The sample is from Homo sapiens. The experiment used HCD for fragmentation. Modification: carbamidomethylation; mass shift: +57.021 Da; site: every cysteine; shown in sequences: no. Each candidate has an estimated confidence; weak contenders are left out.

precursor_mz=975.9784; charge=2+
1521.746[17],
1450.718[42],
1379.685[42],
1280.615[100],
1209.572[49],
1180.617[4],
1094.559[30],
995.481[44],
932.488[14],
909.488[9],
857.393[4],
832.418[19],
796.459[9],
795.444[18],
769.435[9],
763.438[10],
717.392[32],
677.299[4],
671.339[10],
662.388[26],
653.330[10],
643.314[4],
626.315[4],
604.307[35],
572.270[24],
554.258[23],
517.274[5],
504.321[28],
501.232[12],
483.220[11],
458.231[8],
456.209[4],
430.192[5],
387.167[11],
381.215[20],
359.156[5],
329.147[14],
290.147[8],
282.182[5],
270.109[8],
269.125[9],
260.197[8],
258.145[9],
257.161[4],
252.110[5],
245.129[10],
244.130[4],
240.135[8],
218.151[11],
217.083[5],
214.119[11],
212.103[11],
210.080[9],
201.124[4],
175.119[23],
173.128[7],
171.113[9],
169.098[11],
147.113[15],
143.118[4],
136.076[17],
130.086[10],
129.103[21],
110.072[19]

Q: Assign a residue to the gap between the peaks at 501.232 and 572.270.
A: The two peaks differ by 71.038; this matches alanine (A), residue mass 71.037.

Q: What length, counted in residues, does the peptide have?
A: Length: 19 residues.

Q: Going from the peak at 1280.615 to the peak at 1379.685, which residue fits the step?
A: The residue mass of valine (V) is 99.068, which matches the gap of 99.070.

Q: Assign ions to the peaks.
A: immonium Y = 136.076; internal-AV-28 = 143.118; internal-AV = 171.113; internal-IS-28 = 173.128; y_1 = 175.119; internal-IS = 201.124; b_3 = 214.119; internal-DT = 217.083; internal-TAA = 244.130; y_2 = 290.147; b_4 = 329.147; internal-DTAA = 359.156; b_5 = 430.192; b_6-18 = 483.220; b_6 = 501.232; y_4 = 517.274; b_7-18 = 554.258; b_7 = 572.270; y_5 = 604.307; b_8-18 = 653.330; b_8 = 671.339; y_6 = 717.392; y_7 = 832.418; y_8 = 995.481; y_9 = 1094.559; y_10 = 1209.572; y_11 = 1280.615; y_12 = 1379.685; y_13 = 1450.718; y_14 = 1521.746

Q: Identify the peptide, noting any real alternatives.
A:
1. GGVDTAAVADVYDISNIDR [almost certain]

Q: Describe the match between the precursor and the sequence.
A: Computed m/z 975.9738, giving +4.7 ppm error.

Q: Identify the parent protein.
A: Creatine kinase S-type, mitochondrial (CKMT2, P17540), residues 357 to 375.

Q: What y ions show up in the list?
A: y1, y2, y4, y5, y6, y7, y8, y9, y10, y11, y12, y13 and y14.

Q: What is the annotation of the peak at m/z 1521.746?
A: You are looking at y_14 at m/z 1521.746, which corresponds to the last 14 residues (AAVADVYDISNIDR), charge 1+.